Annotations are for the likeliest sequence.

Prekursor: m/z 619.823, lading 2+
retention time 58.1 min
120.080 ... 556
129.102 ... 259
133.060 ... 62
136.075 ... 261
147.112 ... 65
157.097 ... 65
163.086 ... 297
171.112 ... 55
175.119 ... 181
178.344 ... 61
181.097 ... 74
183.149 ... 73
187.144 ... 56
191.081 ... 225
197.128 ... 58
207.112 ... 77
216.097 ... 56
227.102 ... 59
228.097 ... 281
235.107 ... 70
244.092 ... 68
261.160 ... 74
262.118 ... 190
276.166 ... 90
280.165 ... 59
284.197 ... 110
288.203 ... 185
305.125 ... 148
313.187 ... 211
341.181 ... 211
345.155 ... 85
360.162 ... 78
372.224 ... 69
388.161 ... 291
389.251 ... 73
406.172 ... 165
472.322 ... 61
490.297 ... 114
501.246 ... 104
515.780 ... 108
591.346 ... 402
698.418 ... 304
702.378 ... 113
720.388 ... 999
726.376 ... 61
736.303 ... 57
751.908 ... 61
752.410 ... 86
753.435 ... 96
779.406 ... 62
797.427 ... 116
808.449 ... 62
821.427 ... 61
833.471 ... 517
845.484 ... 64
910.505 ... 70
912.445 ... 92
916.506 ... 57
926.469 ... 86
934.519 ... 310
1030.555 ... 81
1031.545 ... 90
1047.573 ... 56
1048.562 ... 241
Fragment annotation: imm. F at 120.08, a1 at 163.09, y1 at 175.12, b1 at 191.08, internal NT at 216.10, y2 at 276.17, b2 at 305.13, y3-NH3 at 372.22, b3-H2O at 388.16, y3 at 389.25, b3 at 406.17, y4 at 490.30, b4-H2O at 501.25, y9-H2O²⁺ at 515.78, y5 at 591.35, y6-H2O at 702.38, y6 at 720.39, y7 at 833.47, y8-H2O at 916.51, y8 at 934.52, y9-H2O at 1030.56, y9 at 1048.56
Peptide candidates:
1) (+43.01)-FNTLETTLTR [probable]
Intensity explained: 55%
Bond coverage: 9 of 9
Order not shown by the fragments: none

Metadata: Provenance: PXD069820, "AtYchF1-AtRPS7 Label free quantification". The origin of the sample is Arabidopsis thaliana. The sample: material: whole seedlings; time: 11 days old. The protease used was trypsin. The measurements used Orbitrap Fusion Lumos as the mass spectrometer and HCD for fragmentation.